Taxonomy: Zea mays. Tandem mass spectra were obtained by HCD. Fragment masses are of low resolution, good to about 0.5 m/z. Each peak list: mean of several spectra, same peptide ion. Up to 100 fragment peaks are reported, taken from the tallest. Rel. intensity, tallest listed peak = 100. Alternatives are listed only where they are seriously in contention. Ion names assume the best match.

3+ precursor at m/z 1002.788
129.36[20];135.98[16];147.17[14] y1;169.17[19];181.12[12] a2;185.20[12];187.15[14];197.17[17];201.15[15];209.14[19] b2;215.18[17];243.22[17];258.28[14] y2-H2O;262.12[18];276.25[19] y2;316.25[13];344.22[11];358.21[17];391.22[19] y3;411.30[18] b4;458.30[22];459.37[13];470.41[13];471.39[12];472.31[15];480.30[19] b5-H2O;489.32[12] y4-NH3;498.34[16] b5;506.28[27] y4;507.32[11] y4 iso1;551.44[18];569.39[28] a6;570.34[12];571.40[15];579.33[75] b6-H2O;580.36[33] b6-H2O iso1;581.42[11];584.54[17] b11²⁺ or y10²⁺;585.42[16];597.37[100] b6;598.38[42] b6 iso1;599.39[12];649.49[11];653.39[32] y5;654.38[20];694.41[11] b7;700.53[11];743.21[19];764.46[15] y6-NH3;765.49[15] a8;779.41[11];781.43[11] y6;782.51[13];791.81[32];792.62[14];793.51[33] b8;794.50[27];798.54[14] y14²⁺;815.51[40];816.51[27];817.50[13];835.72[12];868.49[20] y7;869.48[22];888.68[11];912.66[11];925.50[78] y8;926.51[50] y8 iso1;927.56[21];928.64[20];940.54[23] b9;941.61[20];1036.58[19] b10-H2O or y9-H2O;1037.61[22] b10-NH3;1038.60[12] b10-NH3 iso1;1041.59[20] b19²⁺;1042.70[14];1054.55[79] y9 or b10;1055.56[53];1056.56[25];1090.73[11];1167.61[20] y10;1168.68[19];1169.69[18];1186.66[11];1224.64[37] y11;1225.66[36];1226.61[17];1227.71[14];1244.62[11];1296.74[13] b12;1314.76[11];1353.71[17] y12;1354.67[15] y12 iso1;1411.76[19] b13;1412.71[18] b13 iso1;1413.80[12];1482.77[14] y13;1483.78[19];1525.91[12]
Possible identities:
1) HADSSVPVFNLEDIEEGIEGSQFDDEK (confidence 98%)
Modifications: none; Formula: C129H192N32O51; Theoretical neutral mass: 3005.3414 Da; Share of listed intensity explained: 52%; Bond coverage: 21 of 26